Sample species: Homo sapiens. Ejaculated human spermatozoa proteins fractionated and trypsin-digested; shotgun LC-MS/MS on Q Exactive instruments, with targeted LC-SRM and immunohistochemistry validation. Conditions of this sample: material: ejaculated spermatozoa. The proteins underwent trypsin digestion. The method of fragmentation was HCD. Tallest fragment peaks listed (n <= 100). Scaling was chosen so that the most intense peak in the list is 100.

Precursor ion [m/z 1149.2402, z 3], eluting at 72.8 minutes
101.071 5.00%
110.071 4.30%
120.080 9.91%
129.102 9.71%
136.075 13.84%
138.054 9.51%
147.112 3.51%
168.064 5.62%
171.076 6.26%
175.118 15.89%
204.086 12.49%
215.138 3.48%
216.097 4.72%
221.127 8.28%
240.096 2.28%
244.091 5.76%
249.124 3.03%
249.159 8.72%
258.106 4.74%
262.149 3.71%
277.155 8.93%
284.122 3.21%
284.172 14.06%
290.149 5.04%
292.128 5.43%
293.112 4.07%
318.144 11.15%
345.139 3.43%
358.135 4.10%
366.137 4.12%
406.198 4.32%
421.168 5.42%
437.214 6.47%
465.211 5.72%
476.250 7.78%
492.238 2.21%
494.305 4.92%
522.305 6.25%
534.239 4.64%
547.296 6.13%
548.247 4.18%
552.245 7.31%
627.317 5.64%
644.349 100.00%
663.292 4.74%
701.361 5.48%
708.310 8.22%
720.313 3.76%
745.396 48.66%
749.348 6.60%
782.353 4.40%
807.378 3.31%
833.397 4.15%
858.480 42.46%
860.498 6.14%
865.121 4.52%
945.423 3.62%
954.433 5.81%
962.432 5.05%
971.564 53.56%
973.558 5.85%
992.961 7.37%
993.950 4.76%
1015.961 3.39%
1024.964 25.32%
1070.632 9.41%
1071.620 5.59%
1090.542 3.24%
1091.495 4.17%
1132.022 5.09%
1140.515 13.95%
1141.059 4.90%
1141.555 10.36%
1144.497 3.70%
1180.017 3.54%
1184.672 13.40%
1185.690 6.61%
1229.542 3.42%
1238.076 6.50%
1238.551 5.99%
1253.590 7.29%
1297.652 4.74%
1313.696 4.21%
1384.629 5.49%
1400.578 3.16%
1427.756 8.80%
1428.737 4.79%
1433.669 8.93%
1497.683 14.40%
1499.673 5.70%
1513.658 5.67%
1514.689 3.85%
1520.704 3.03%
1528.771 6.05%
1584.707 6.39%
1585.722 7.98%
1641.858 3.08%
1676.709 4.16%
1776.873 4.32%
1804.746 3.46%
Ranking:
  IYEQEGLEKYMEYQLTNENVILTPGPAFR (99%)
Mods: none | Formula: C156H237N37O49S | Monoisotopic mass: 3444.6912 Da | Intensity explained: 56% | Bond coverage: 22 of 28 | From protein: Cytosolic 5'-nucleotidase 1B (NT5C1B, Q96P26) | Position in protein: 326-354 | Precursor neutral mass: 3444.699 Da
Fragment matches:
- imm(Q), 101.071
- imm(F), 120.080
- imm(Y), 136.075
- y1, 175.118
- internal LT, 215.138
- internal TN, 216.097
- internal EQ-H2O, 240.096
- internal NE, 244.091
- a2, 249.159
- internal EQ, 258.106
- b2, 277.155
- internal YQ, 292.128
- internal YE, 293.112
- internal TNE, 345.139
- internal NEN, 358.135
- b3, 406.198
- internal YEQ, 421.168
- y5, 547.296
- internal EKYM, 552.245
- b10^2+, 627.317
- y6, 644.349
- b5, 663.292
- b6, 720.313
- y7, 745.396
- b7, 833.397
- y8, 858.480
- b8-NH3, 945.423
- b8, 962.432
- y9, 971.564
- y10, 1070.632
- b9, 1090.542
- b19-NH3^2+, 1180.017
- y11, 1184.672
- b20-NH3^2+, 1229.542
- b20^2+, 1238.076
- b10, 1253.590
- y12, 1313.696
- b11, 1384.629
- y13, 1427.756
- b12, 1513.658
- y15, 1641.858
- b13, 1676.709